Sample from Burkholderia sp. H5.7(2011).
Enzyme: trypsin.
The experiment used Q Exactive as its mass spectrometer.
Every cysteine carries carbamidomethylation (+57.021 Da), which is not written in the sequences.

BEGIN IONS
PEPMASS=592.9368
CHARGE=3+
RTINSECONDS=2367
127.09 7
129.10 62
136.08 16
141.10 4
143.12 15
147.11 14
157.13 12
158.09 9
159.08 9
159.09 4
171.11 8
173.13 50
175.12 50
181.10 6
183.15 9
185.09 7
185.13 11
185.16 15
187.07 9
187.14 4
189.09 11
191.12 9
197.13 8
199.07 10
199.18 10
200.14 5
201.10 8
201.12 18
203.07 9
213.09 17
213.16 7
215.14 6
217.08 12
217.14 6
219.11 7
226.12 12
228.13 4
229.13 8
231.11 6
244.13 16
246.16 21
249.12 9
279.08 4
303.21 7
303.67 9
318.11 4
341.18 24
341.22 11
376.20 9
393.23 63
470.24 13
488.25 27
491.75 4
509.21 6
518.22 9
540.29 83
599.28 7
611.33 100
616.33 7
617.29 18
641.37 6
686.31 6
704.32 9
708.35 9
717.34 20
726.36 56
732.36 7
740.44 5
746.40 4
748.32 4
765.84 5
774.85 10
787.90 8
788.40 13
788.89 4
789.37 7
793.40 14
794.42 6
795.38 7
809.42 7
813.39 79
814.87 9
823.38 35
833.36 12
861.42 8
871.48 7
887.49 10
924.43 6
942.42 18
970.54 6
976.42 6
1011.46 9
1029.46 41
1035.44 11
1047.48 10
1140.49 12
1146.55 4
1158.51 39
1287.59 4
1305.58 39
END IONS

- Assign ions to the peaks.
  * 175.12 = y1+
* 246.16 = y2+
* 393.23 = y3+
* 540.29 = y4+
* 611.33 = y5+
* 726.36 = y6+
* 813.39 = y7+
* 942.42 = y8+
* 1029.46 = y9+
* 1158.51 = y10+
* 1305.58 = y11+
* 717.34 = y12++
* 774.85 = y13++
* 823.38 = y14++
* 158.09 = y1-NH3+
* 229.13 = y2-NH3+
* 376.20 = y3-NH3+
* 708.35 = y6-H2O+
* 795.38 = y7-H2O+
* 924.43 = y8-H2O+
* 1011.46 = y9-H2O+
* 1140.49 = y10-H2O+
* 814.87 = y14-NH3++
* 201.10 = a2+
* 159.08 = DA-CO internal
* 185.09 = PD-CO internal
* 187.07 = DA internal
* 189.09 = ES-CO internal
* 191.12 = AF-CO internal
* 199.07 = ES-H2O internal
* 203.07 = SD internal
* 213.09 = PD internal
* 217.08 = ES internal
* 219.11 = AF internal
* 244.13 = DK internal
* 341.18 = PDK internal
* 488.25 = PDKF internal
* 617.29 = PDKFE internal
* 704.32 = PDKFES internal

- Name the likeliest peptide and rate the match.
  MPDKFESESDAFFAR (99%)

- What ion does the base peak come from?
  Peak at m/z 611.33, assigned y5+: the last 5 residues (AFFAR), charge 1+.

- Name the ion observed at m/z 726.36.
  The ion y6+ gives the peak at m/z 726.36; it corresponds to the last 6 residues (DAFFAR), charge 1+.